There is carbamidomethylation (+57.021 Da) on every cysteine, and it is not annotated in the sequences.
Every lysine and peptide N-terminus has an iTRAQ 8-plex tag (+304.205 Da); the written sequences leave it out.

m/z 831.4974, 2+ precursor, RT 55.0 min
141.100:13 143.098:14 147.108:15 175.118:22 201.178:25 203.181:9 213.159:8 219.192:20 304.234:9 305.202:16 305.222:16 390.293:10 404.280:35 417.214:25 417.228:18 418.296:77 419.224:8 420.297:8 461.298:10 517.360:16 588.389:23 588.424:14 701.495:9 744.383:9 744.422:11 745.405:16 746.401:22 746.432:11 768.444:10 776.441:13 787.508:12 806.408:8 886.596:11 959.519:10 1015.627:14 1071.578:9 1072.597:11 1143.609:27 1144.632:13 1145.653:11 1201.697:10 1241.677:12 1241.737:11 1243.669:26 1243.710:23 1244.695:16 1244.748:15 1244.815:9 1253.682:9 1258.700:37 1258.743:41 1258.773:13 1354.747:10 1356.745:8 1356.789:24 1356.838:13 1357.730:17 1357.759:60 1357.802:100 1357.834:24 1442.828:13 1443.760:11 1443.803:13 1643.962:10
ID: VGWEVLLTTIAR [highly likely]
PTMs: only the fixed ones
Formula: C70[13C]7H128N19[15N]O20
Calculated monoisotopic mass: 1660.9819 Da
Precursor error: -1.0 ppm
Protein: Actinin alpha 2 (ACTN2, A0ABI7XGL5)
Ions assigned: y1 (175.118) | y7 (787.508) | y9 (1015.627) | y10 (1201.697) | y11 (1258.700) | b1 (404.280) | b2 (461.298) | y11-NH3 (1241.677)

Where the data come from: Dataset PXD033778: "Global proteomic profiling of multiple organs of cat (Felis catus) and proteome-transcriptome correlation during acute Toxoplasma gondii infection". The sample was prepared from Felis catus. The sample: time: 7 days post-infection. Peptides were generated by digestion with trypsin. The measurements were made on TripleTOF 5600.